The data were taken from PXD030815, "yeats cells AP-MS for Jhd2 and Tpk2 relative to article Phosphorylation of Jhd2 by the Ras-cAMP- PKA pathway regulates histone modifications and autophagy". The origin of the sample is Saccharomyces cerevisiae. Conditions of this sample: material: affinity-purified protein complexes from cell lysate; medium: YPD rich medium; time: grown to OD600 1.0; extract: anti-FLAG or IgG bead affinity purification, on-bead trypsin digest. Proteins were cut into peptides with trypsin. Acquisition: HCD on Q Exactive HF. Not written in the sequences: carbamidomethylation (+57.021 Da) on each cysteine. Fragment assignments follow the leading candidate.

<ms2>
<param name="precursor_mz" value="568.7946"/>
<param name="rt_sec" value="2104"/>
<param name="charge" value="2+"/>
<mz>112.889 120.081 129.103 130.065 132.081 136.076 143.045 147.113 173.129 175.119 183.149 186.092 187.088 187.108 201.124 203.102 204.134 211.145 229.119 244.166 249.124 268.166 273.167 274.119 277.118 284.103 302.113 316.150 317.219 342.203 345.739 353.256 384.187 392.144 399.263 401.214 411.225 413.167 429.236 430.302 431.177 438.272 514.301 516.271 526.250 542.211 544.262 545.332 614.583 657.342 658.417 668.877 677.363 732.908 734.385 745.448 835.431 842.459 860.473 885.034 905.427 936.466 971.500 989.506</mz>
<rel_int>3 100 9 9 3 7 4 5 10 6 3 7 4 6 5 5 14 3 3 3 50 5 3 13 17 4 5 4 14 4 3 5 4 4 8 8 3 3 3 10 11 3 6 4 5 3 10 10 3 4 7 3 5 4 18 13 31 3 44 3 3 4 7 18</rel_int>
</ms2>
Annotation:
- 147.113: y1 +K
- 204.134: y2 +G
- 317.219: y3 +L
- 430.302: y4 +L
- 545.332: y5 +D
- 273.167: y5^2+
- 658.417: y6 +L
- 745.448: y7 +S
- 860.473: y8 +D
- 989.506: y9 +E
- 277.118: b2 +FE
- 392.144: b3 +D
- 129.103: y1-H2O
- 187.108: y2-NH3
- 842.459: y8-H2O
- 971.500: y9-H2O
- 249.124: a2
- 173.129: internal SL-CO
- 201.124: internal SL
- 229.119: internal LD
- 316.150: internal DSL
- 342.203: internal LDL
- 429.236: internal SLDL
- 431.177: internal DSLD
- 120.081: imm(F)
Rank 1: FEDSLDLLGK
Confidence: confident, 99%
Other contenders: none found
PTMs: none
Molecular formula: C51H81N11O18
Monoisotopic mass: 1135.5761 Da
Mass error: -1.3 ppm
Bonds covered: 9 of 9
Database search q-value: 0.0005